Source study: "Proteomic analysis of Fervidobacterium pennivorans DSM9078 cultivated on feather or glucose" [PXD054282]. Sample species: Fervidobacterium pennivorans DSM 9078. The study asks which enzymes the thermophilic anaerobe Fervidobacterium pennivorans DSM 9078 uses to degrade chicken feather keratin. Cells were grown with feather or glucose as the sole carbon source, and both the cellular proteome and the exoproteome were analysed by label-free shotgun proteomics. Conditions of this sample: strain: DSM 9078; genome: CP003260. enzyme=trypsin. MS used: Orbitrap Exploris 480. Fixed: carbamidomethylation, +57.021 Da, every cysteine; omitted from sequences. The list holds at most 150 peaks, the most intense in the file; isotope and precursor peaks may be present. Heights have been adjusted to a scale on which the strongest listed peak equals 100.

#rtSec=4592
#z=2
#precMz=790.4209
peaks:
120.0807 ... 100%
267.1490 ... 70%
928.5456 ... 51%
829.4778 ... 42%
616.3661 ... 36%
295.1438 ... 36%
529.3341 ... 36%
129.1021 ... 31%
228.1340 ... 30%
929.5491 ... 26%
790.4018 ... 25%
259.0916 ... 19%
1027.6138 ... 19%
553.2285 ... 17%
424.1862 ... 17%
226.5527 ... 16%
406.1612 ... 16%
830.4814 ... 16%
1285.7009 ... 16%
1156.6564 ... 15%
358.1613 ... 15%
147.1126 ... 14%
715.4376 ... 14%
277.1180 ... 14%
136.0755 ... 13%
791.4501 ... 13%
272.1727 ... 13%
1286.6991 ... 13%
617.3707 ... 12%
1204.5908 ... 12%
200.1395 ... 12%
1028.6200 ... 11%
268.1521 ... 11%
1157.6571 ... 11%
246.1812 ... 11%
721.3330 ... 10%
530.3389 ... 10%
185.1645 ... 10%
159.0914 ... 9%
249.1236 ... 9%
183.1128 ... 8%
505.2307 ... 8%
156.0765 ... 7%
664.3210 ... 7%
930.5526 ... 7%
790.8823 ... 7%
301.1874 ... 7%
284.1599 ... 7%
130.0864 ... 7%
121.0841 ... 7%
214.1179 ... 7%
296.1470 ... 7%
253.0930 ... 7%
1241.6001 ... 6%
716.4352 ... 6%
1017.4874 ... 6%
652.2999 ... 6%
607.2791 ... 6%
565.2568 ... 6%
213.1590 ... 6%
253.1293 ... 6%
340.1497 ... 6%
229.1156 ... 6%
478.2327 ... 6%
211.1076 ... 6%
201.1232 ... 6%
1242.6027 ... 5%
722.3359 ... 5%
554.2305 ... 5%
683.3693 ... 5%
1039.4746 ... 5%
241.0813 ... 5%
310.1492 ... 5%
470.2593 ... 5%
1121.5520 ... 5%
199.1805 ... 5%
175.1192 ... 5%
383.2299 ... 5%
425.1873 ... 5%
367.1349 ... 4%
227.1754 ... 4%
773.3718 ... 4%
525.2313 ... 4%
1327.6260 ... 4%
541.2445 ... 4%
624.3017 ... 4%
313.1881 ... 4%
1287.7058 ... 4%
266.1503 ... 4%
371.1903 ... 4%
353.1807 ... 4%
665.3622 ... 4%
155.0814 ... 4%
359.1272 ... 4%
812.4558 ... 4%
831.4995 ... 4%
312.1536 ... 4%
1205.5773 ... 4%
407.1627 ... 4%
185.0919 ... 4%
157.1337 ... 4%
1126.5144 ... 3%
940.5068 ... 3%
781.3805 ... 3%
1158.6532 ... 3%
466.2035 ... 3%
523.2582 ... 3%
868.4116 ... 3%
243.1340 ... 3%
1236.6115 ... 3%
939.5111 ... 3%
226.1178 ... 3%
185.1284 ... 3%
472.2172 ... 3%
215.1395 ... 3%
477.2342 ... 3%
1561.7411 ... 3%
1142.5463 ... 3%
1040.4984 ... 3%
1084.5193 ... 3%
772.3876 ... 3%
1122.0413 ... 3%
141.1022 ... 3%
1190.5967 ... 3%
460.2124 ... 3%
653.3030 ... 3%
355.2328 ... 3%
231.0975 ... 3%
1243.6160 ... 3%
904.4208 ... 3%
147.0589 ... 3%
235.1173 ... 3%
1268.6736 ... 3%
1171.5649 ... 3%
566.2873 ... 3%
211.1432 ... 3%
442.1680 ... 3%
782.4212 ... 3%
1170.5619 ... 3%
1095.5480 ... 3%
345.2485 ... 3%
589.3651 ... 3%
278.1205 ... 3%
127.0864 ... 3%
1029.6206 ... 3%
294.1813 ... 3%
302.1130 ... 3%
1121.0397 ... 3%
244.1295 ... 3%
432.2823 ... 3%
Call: FFEEVVNVSPSVVK
Posterior probability: 99%
Mods: none
Elemental formula: C74H114N16O22
Precursor error: -1.3 ppm
Bond coverage: 12 of 13
Organism: Fervidobacterium pennivorans
Precursor neutral mass: 1578.827 Da
Peak assignments: {"147.1126": "y1", "246.1812": "y2", "345.2485": "y3", "432.2823": "y4", "529.3341": "y5", "616.3661": "y6", "715.4376": "y7", "829.4778": "y8", "928.5456": "y9", "1027.6138": "y10", "1156.6564": "y11", "1285.7009": "y12", "295.1438": "b2", "424.1862": "b3", "553.2285": "b4", "652.2999": "b5", "129.1021": "y1-H2O", "130.0864": "y1-NH3", "812.4558": "y8-NH3", "1268.6736": "y12-NH3", "267.1490": "a2", "525.2313": "a4", "624.3017": "a5", "185.0919": "internal-SP", "214.1179": "internal-VN", "231.0975": "internal-EE-CO", "241.0813": "internal-EE-H2O", "249.1236": "internal-FE-CO", "259.0916": "internal-EE", "266.1503": "internal-VSP-H2O", "277.1180": "internal-FE", "284.1599": "internal-VSP", "313.1881": "internal-VVN", "340.1497": "internal-EEV-H2O", "358.1613": "internal-EEV", "371.1903": "internal-VSPS", "383.2299": "internal-PSVV", "406.1612": "internal-FEE", "505.2307": "internal-FEEV", "120.0807": "imm. F", "121.0841": "imm. F M+1", "268.1521": "a2 M+1", "278.1205": "internal-FE M+1", "296.1470": "b2 M+1", "407.1627": "internal-FEE M+1", "425.1873": "b3 M+1", "530.3389": "y5 M+1", "554.2305": "b4 M+1", "617.3707": "y6 M+1", "653.3030": "b5 M+1", "716.4352": "y7 M+1", "830.4814": "y8 M+1", "929.5491": "y9 M+1", "930.5526": "y9 M+2", "1028.6200": "y10 M+1", "1029.6206": "y10 M+2", "1157.6571": "y11 M+1", "1158.6532": "y11 M+2", "1286.6991": "y12 M+1", "1287.7058": "y12 M+2"}